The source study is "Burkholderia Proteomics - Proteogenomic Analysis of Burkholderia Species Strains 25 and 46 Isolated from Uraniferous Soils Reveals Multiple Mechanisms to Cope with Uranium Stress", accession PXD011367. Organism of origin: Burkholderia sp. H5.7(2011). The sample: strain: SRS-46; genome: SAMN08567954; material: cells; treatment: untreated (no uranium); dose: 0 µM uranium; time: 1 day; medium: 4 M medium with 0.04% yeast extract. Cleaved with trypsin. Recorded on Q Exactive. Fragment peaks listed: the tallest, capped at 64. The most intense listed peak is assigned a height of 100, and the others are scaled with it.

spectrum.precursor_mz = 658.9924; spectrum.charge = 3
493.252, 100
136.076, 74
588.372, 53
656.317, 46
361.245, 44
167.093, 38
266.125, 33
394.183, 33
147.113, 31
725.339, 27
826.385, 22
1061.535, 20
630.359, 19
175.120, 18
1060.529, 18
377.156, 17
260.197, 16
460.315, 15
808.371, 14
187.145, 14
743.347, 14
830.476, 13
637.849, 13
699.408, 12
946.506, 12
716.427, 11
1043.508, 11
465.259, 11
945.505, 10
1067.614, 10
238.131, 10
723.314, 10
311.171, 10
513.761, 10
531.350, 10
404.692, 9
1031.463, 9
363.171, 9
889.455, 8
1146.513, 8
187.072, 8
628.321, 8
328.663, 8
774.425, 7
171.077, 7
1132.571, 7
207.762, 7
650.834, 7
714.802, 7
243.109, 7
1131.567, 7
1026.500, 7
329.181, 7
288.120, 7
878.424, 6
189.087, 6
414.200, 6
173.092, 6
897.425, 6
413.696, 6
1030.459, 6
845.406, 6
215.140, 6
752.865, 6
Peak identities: y1 at 147.113 | y2 at 260.197 | y3 at 361.245 | y4 at 460.315 | y5 at 531.350 | y6 at 588.372 | y7 at 716.427 | y8 at 830.476 | y9 at 945.505 | y10 at 1060.529 | y11 at 1131.567 | b2 at 266.125 | b3 at 394.183 | b4 at 493.252 | b5 at 656.317 | b5^2 at 328.663 | b6 at 743.347 | b9 at 1030.459 | y7-NH3 at 699.408 | y10-NH3 at 1043.508 | b3-NH3 at 377.156 | b6-H2O at 725.339 | b6-H2O^2 at 363.171 | b7-H2O at 826.385 | b7-H2O^2 at 413.696 | b8-H2O at 897.425 | a1 at 167.093 | a2 at 238.131 | a4 at 465.259 | a5 at 628.321 | internal ST-H2O at 171.077 | internal TA at 173.092 | internal AD at 187.072 | internal TI-CO at 187.145 | internal ST at 189.087 | internal TI at 215.140 | internal NQ at 243.109 | internal TAD at 288.120 | internal GAVT at 329.181 | Imm-Y at 136.076 | b7-H2O^2+i at 414.200 | y9+i at 946.506 | y10+i at 1061.535 | y11+i at 1132.571
Call: H(cam)AQVYSTADDNQGAVTIK
Match confidence: 0.55
Not ruled out: (cam)-HAQVYSTADDNQGAVTIK, probability 0.20
Too few site-determining ions to place the modification firmly.
Observed mass: 1973.955 Da